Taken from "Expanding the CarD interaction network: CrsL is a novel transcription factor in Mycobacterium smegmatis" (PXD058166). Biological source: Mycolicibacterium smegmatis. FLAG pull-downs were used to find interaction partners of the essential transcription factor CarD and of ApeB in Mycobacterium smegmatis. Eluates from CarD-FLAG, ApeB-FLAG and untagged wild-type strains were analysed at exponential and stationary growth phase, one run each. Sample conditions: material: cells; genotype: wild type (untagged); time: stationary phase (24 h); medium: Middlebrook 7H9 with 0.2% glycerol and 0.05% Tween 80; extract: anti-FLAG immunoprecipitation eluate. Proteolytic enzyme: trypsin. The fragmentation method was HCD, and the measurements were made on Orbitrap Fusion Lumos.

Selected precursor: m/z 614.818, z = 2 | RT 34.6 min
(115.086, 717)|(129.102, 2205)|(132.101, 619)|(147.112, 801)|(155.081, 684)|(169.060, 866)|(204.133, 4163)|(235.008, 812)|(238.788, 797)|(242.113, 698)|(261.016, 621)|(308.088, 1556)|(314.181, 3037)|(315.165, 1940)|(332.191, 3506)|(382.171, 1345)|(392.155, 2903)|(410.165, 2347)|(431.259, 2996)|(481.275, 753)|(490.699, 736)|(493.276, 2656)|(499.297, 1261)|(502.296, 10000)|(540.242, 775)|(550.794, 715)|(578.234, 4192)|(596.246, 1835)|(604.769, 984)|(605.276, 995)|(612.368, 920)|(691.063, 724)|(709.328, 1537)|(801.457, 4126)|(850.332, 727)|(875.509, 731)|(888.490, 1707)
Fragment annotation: 147.112 y1, 204.133 y2, 332.191 y3, 431.259 y4, 502.296 y5, 801.457 y7, 888.490 y8, 493.276 y9²⁺, 129.102 y1-H2O, 314.181 y3-H2O, 315.165 y3-NH3, 169.060 b2-H2O, 410.165 b5-H2O, 596.246 b6-H2O, 709.328 b7-H2O, 155.081 internal-GP, 242.113 internal-GPS
Proposed peptide: EGGPSWIAVQGK (almost certain)
Backbone bonds with an ion: 8 of 11 | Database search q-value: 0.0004